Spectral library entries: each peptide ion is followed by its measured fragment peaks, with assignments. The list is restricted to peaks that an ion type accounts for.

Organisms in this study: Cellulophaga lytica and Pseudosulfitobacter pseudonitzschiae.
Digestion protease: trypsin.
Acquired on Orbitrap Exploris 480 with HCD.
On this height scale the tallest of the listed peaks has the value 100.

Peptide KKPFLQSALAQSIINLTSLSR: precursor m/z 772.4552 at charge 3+
```text
m/z:101.072 intensity:11 annotation:immonium Q
m/z:120.081 intensity:20 annotation:immonium F
m/z:129.102 intensity:18 annotation:b2^2+
m/z:228.136 intensity:9 annotation:IN internal
m/z:257.199 intensity:8 annotation:b2
m/z:358.214 intensity:9 annotation:PFL internal
m/z:462.267 intensity:21 annotation:y4
m/z:542.836 intensity:11 annotation:b10^2+
m/z:563.315 intensity:50 annotation:y5
m/z:606.860 intensity:20 annotation:b11^2+
m/z:641.373 intensity:22 annotation:b12-H2O^2+
m/z:650.374 intensity:30 annotation:b12^2+
m/z:676.398 intensity:31 annotation:y6
m/z:697.912 intensity:19 annotation:b13-H2O^2+
m/z:698.411 intensity:24 annotation:b13-NH3^2+
m/z:706.920 intensity:24 annotation:b13^2+
m/z:790.443 intensity:82 annotation:y7
m/z:903.526 intensity:100 annotation:y8
m/z:1016.610 intensity:20 annotation:y9
m/z:1103.636 intensity:37 annotation:y10
```
Estimated confidence: 99%

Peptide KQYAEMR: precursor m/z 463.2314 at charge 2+
```text
m/z:101.071 intensity:6 annotation:immonium Q
m/z:104.053 intensity:13 annotation:immonium M
m/z:136.075 intensity:17 annotation:immonium Y
m/z:175.118 intensity:12 annotation:y1
m/z:239.149 intensity:8 annotation:b2-H2O
m/z:240.134 intensity:13 annotation:b2-NH3
m/z:306.160 intensity:26 annotation:y2
m/z:390.175 intensity:8 annotation:y6-H2O^2+
m/z:454.227 intensity:6 annotation:precursor-H2O^2+
m/z:454.717 intensity:23 annotation:precursor-NH3^2+
m/z:506.238 intensity:20 annotation:y4
m/z:669.302 intensity:100 annotation:y5
m/z:779.354 intensity:10 annotation:y6-H2O
m/z:780.335 intensity:18 annotation:y6-NH3
m/z:797.360 intensity:81 annotation:y6
```
Estimated confidence: 99%